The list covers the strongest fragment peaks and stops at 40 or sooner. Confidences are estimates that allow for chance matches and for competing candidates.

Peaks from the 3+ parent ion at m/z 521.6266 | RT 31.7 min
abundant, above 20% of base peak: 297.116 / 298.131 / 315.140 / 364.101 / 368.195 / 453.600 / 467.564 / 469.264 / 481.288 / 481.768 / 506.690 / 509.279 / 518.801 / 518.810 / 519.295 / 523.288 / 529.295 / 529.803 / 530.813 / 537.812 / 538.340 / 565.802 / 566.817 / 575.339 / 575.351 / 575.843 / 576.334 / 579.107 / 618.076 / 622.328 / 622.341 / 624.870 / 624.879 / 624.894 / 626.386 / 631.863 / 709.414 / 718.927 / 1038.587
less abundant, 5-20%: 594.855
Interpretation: EGQVLVLDGRGHLLG [90%]
Error: +0.2 ppm; Backbone bonds with an ion: 5 of 14; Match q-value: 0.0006; Species: Mus musculus; Residues whose order the peaks leave open: E1-Q3, L7-D8, G9-G15
Peaks accounted for:
ion	m/z
b3-H2O	297.116
y9(2+)	469.264
b5-H2O	509.279
y10(2+)	518.801
y11(2+)	575.339
y11(2+) M+1	575.843
b12-H2O(2+)	622.328
y12(2+)	624.879
y7	709.414

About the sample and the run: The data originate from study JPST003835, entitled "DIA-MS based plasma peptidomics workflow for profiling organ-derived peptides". The material is from Mus musculus. Note that the peptides were measured with no protease digestion. MS instrument: timsTOF HT.